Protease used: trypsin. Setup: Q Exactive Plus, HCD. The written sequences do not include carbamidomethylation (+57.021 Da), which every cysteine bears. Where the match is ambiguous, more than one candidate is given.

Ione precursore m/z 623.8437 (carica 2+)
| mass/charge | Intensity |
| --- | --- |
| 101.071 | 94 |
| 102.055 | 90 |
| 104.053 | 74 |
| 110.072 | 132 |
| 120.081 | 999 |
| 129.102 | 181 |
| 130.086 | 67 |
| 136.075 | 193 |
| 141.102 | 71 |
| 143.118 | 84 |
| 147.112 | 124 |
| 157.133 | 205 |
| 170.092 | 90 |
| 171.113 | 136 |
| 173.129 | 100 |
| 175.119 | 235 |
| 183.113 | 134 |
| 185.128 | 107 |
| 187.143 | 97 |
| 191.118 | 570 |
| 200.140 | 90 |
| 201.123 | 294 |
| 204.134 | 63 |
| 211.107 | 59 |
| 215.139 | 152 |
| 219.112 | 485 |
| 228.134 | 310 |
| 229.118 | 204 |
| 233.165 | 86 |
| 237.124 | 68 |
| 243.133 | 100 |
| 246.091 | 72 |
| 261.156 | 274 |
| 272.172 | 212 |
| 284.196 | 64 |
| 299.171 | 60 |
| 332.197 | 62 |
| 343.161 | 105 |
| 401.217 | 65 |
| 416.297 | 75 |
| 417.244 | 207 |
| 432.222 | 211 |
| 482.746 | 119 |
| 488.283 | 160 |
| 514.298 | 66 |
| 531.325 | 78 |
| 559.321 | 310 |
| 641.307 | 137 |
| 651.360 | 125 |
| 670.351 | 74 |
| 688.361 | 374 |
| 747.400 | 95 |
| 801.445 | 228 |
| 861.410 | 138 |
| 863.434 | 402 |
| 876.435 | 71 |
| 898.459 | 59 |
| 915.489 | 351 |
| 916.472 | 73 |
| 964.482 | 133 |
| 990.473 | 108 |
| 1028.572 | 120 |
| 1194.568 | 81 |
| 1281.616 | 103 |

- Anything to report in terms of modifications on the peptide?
  No, nothing to report.

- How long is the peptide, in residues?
  13 residues long.

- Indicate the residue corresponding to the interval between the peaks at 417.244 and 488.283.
  Delta = 71.039; match: alanine (A) (residue mass 71.037).

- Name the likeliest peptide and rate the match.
  1. AFINLEAAGVGGK, 99%

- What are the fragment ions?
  [(120.081, "imm(F)"), (191.118, "a2"), (219.112, "b2"), (688.361, "b6"), (915.489, "y10"), (559.321, "b5"), (228.134, "internal-IN"), (261.156, "y3"), (801.445, "y9"), (417.244, "y5"), (129.102, "y1-H2O"), (488.283, "y6"), (215.139, "internal-LE-CO"), (147.112, "y1"), (1028.572, "y11"), (243.133, "internal-LE"), (200.140, "internal-IN-CO"), (102.055, "imm(E)"), (531.325, "a5"), (670.351, "b6-H2O"), (130.086, "y1-NH3"), (204.134, "y2"), (332.197, "b3"), (299.171, "internal-AAGV"), (898.459, "y10-NH3")]